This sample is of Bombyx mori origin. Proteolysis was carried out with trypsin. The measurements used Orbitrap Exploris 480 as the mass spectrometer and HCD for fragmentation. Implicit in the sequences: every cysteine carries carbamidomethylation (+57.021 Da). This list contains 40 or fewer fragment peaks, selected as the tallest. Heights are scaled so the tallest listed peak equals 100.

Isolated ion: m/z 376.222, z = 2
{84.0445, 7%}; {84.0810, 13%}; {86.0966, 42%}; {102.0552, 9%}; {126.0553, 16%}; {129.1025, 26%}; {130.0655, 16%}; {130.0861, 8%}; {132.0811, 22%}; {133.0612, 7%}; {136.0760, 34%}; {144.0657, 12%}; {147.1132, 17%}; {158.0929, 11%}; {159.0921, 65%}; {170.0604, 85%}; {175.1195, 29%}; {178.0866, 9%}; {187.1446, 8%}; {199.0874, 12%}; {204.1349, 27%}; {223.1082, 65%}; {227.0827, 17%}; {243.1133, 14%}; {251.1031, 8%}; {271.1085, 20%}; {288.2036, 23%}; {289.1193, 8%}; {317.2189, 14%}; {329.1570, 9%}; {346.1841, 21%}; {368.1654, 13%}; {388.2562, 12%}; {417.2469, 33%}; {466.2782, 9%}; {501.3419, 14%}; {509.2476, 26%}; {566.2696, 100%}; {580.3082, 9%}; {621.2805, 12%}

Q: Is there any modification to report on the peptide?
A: No.

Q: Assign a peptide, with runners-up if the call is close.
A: SYLAIGK
Estimated confidence: near certain

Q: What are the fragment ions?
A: [(223.1082, "a2"), (86.0966, "imm L/I"), (136.0760, "imm Y"), (204.1349, "y2"), (129.1025, "y1-H2O"), (147.1132, "y1"), (501.3419, "y5"), (317.2189, "y3"), (84.0810, "imm K-NH3"), (388.2562, "y4"), (251.1031, "b2"), (130.0861, "y1-NH3")]

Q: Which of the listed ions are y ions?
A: y1, y2, y3, y4 and y5.